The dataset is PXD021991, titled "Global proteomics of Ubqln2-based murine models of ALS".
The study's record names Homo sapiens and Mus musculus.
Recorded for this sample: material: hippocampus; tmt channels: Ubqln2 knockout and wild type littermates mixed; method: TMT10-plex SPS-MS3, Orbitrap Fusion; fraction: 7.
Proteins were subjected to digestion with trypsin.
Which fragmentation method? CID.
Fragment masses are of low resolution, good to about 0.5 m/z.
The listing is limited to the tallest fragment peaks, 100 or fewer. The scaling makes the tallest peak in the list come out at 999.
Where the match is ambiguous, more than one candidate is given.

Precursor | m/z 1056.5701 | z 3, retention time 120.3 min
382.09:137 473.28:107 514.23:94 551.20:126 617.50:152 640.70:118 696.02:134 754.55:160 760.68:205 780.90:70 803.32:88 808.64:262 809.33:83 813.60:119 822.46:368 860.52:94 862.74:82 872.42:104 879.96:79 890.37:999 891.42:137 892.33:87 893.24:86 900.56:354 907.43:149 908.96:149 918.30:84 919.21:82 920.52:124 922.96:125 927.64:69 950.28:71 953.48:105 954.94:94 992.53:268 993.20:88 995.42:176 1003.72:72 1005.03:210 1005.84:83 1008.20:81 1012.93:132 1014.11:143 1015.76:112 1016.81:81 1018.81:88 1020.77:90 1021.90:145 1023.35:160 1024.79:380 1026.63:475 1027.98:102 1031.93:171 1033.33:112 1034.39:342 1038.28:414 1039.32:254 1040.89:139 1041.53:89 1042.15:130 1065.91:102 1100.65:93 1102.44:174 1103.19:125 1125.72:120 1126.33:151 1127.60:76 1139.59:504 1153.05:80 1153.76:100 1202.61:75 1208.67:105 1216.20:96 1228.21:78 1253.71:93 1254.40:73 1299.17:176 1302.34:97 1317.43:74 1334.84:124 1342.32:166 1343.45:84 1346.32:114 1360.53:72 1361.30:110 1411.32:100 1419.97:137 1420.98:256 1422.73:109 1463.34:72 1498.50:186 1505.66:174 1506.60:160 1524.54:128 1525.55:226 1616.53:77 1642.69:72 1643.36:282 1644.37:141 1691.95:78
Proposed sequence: [TMT6plex]-VGSSTVSAPGPELLPSK[TMT6plex]PDGSQGGELSR
ID confidence: fairly confident, 90%
Also possible: none
PTMs: a TMT 6/10/11-plex tag on the N-terminus and a TMT 6/10/11-plex tag on K17 | Calculated mass: 3166.6876 Da | Mass error: +0.3 ppm | Matched intensity: 23% | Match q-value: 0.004 | Organism: Mus musculus | Precursor neutral mass: 3166.688 Da | Order not shown by the fragments: V1-S3, S4-T5, V6-A8, P9-L14, P15-K17, P18-D19, G20-R28
Matched peaks: 473.28 -> b3, 822.46 -> y14++, 872.42 -> y9-H2O, 890.37 -> y9, 891.42 -> y9 iso1, 900.56 -> b8-H2O, 918.30 -> b8, 1024.79 -> b17-H2O++, 1102.44 -> y11, 1125.72 -> y20++, 1139.59 -> b19++, 1202.61 -> b21-H2O++, 1254.40 -> y23++